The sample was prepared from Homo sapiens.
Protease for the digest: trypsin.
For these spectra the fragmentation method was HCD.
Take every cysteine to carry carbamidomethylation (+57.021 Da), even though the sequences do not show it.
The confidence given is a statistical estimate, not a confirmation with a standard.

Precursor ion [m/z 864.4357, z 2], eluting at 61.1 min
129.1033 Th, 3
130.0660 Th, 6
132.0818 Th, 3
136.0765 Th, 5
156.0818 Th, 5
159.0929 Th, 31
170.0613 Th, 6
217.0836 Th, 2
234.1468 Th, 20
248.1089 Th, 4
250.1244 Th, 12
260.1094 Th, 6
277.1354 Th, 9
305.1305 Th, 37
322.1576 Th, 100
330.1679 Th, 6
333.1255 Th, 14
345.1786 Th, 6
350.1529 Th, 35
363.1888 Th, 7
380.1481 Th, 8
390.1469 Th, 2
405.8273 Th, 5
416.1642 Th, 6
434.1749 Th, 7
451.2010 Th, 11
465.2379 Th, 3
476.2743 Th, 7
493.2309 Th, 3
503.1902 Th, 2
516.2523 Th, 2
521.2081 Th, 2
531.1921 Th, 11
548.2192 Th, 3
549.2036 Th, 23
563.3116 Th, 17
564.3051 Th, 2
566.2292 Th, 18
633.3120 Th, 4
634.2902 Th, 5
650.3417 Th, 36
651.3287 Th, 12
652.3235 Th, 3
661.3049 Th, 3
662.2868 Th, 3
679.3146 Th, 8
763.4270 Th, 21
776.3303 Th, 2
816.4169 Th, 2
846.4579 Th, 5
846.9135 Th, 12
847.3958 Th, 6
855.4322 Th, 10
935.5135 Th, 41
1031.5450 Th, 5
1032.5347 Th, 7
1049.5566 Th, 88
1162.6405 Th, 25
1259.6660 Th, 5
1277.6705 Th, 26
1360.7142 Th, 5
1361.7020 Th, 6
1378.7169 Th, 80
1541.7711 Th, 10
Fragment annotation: 322.1576 -> a2 | 1049.5566 -> y10 | 1378.7169 -> y13 | 935.5135 -> y9 | 650.3417 -> y6 | 350.1529 -> b2 | 159.0929 -> immonium W | 1277.6705 -> y12 | 1162.6405 -> y11 | 763.4270 -> y7 | 234.1468 -> y2 | 566.2292 -> b4 | 563.3116 -> y5 | 451.2010 -> b3 | 1541.7711 -> y14 | 855.4322 -> parent-H2O²⁺ | 679.3146 -> b5 | 380.1481 -> internal YTD | 1032.5347 -> y10-NH3 | 363.1888 -> y3 | 476.2743 -> y4 | 345.1786 -> y3-H2O | 330.1679 -> internal TDI | 1361.7020 -> y13-NH3 | 1360.7142 -> y13-H2O | 1259.6660 -> y12-H2O | 136.0765 -> immonium Y | 846.4579 -> y8-H2O | 1031.5450 -> y10-H2O | 633.3120 -> y6-NH3 | 129.1033 -> y1-H2O | 548.2192 -> b4-H2O | 493.2309 -> internal YTDI | 661.3049 -> b5-H2O | 217.0836 -> internal TD | 776.3303 -> b6-NH3
Match: WYTDINATLSSLESK
Certainty: 99%
Competing matches: none close
Elemental formula: C77H118N18O27 | Calculated monoisotopic mass: 1726.8414 Da | Precursor mass error: +8.9 ppm | Share of listed intensity explained: 76% | Bond coverage: 12 of 14 | Organism: Homo sapiens | Order taken from the database: A7-T8, S14-K15